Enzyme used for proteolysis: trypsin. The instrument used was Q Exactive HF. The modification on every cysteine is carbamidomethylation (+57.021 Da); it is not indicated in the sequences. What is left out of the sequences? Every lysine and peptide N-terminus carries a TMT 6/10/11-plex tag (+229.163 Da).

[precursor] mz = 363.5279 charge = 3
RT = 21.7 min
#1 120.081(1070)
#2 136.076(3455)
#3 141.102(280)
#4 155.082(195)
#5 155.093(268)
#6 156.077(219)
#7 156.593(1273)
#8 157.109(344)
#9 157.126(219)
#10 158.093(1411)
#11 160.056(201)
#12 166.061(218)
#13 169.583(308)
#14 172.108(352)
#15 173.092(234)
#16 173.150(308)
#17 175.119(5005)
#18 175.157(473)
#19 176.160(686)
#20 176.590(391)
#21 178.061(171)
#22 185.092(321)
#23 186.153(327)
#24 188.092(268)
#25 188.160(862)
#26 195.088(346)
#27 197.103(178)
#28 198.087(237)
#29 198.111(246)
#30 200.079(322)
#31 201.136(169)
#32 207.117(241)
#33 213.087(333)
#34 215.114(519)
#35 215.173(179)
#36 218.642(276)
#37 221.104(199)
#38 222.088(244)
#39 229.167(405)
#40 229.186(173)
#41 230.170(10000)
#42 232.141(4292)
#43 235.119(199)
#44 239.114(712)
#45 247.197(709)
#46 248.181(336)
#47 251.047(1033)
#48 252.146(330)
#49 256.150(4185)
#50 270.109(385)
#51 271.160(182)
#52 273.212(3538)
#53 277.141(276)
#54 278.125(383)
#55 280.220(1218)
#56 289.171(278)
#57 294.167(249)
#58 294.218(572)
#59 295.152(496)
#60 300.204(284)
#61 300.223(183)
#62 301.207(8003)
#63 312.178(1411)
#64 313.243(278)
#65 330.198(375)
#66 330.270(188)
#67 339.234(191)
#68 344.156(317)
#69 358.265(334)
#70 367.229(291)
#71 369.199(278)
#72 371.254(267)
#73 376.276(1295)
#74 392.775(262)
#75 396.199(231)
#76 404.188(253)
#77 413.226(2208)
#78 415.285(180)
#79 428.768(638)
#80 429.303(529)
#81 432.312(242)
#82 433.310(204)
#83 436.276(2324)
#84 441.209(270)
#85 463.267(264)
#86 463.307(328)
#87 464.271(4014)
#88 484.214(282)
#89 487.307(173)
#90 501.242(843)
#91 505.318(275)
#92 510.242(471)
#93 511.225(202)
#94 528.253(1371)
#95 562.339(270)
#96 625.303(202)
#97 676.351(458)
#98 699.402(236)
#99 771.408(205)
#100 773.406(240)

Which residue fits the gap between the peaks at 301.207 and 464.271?
The gap comes to 163.064. The residue that fits is tyrosine (Y), residue mass 163.063.

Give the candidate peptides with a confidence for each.
AYPDTHR
Est. probability: 0.99

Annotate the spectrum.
{"136.076": "Imm-Y", "156.593": "y2^2", "157.109": "y1-18", "158.093": "y1-17", "175.119": "y1", "185.092": "int PD-28", "198.111": "y3-18^2", "207.117": "y3^2", "213.087": "int PD", "221.104": "int TH-18", "230.170": "whole tag", "239.114": "int TH", "273.212": "a1", "294.167": "y2-18", "295.152": "y2-17", "301.207": "b1", "312.178": "y2", "396.199": "y3-17", "413.226": "y3", "436.276": "a2", "464.271": "b2", "510.242": "y4-18", "511.225": "y4-17", "528.253": "y4", "625.303": "y5", "676.351": "b4"}

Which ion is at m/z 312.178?
The ion y2 gives the peak at m/z 312.178; it corresponds to the last 2 residues (HR), charge 1+.

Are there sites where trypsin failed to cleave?
No missed cleavages.